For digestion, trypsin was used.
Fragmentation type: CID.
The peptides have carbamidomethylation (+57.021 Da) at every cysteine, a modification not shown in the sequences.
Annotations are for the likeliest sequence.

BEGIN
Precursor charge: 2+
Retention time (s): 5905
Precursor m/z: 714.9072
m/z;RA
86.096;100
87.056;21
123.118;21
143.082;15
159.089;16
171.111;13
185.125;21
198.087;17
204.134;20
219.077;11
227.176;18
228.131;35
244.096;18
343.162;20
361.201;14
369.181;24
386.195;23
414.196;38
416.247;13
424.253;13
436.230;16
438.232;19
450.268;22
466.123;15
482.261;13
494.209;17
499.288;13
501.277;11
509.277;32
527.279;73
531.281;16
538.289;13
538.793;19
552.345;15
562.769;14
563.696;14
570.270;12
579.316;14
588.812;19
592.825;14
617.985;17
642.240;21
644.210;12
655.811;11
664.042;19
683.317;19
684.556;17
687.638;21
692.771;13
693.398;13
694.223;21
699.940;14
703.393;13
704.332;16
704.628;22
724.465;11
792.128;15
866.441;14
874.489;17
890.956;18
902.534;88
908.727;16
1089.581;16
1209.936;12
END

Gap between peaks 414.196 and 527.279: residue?
Difference 113.083, in line with leucine or isoleucine (L/I) (residue mass 113.084).

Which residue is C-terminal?
K = lysine.

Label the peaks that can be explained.
y2 +GK	204.134
y4 +VF	450.268
y8	902.534
b2 +LG	171.111
b3 +G	228.131
b4 +N[+0.9840]	343.162
b5 +A	414.196
b6 +L	527.279
b9 +PEL	866.441
y11-NH3++	592.825
b6-H2O	509.277
a6	499.288
immonium L/I	86.096

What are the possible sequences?
LGGN[+0.9840]ALPELIVFGK (confidence 0.98)

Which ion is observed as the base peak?
Identity of m/z 86.096: immonium L/I - the immonium ion of leucine or isoleucine.

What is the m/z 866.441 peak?
The peak at m/z 866.441 is the ion b9, which here means the first 9 residues (LGGNALPEL), charge 1+.

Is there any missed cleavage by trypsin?
No.

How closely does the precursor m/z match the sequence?
The computed m/z is 714.9085; the error is therefore -1.8 ppm.